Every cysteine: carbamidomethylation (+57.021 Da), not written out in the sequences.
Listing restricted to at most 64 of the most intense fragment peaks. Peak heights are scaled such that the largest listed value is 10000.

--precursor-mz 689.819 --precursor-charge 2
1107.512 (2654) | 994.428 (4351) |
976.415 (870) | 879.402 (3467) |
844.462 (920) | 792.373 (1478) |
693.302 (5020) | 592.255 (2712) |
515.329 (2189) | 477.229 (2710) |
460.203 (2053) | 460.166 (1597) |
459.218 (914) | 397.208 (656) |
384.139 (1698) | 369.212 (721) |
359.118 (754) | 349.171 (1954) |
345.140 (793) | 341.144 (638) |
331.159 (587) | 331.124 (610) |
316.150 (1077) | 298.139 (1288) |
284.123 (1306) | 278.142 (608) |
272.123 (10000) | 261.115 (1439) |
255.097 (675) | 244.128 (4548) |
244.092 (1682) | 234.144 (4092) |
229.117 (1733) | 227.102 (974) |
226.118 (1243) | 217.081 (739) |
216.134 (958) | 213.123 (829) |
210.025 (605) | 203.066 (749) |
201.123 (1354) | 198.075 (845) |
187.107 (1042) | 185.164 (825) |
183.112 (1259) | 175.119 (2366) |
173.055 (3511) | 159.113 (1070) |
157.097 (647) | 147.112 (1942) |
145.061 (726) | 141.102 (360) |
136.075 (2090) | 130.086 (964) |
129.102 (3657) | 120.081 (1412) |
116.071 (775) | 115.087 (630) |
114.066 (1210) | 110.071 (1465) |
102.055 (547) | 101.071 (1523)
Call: DGVLDSVTDQDSK [99%]
PTMs: none; Chemical formula: C55H91N15O26; Monoisotopic mass: 1377.6260 Da; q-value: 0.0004; Observed mass: 1377.623 Da
Peak assignments:
m/z 101.071: immonium Q
m/z 129.102: y1-H2O
m/z 130.086: y1-NH3
m/z 145.061: a2
m/z 147.112: y1
m/z 157.097: int. GV
m/z 159.113: int. SV-CO
m/z 173.055: b2
m/z 183.112: int. VT-H2O
m/z 187.107: int. SV
m/z 201.123: int. VT
m/z 203.066: int. DS
m/z 216.134: y2-H2O
m/z 217.081: int. TD
m/z 229.117: int. LD
m/z 234.144: y2
m/z 244.092: int. DQ
m/z 244.128: a3
m/z 272.123: b3
m/z 298.139: int. LDS-H2O
m/z 316.150: int. LDS
m/z 331.124: int. QDS
m/z 331.159: y3-H2O
m/z 345.140: int. TDQ
m/z 349.171: y3
m/z 359.118: int. DQD
m/z 459.218: y4-H2O
m/z 460.166: int. TDQD
m/z 460.203: y4-NH3
m/z 477.229: y4
m/z 592.255: y5
m/z 693.302: y6
m/z 792.373: y7
m/z 879.402: y8
m/z 976.415: y9-H2O
m/z 994.428: y9
m/z 1107.512: y10

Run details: The sample originates from Rattus norvegicus. Conditions of this sample: method: nanoLC-MS/MS, data-dependent acquisition, label-free. Protein digestion was performed with trypsin.